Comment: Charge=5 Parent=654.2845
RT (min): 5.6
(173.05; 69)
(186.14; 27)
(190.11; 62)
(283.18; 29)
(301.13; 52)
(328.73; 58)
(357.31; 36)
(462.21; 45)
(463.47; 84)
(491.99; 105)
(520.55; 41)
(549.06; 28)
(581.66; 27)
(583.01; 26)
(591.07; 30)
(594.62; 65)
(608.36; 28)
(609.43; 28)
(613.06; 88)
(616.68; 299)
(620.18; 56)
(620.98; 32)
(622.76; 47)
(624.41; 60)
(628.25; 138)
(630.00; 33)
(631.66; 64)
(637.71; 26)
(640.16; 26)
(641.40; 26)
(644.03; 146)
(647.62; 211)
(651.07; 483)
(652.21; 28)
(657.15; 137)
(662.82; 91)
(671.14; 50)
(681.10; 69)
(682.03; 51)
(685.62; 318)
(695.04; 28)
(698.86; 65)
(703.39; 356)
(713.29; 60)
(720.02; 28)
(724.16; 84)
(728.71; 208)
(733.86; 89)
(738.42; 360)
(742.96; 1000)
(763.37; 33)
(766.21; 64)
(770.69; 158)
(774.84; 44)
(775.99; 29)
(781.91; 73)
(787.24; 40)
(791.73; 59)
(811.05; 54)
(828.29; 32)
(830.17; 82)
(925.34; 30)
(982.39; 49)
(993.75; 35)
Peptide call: DGQGTAGGHGSGGGQRPGGGHGSGGGQGPGDGH[+57.0215]GSGGGK
Confidence: very low, 15%
Next best: DGQGTAGGH[+57.0215]GSGGGQRPGGGHGSGGGQGPGDGHGSGGGK - very low, 10%; DGQGTAGGHGSGGGQRPGGGH[+57.0215]GSGGGQGPGDGHGSGGGK - very low, 10%
The fragments leave the site open.
Measured neutral mass: 3266.386 Da
Labelled peaks (first sequence): 462.21 y6, 828.29 y9, 173.05 b2, 925.34 b11, 463.47 b11++, 186.14 y2-H2O, 283.18 b3-H2O, 491.99 b12++ or y11++, 613.06 b15++ or y14++, 644.03 b23+++ or b8, 651.07 precursor-H2O^5

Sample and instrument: The study covers Homo sapiens and Human coronavirus OC43. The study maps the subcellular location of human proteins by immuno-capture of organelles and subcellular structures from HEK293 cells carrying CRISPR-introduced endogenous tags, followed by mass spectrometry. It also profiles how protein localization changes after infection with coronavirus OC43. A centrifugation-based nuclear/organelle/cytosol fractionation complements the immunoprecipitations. Recorded for this sample: strain: HEK293; material: cells. Proteins were subjected to digestion with trypsin. Recorded with HCD fragmentation (instrument: Orbitrap Fusion Lumos). Fragment masses are of low resolution, good to about 0.5 m/z.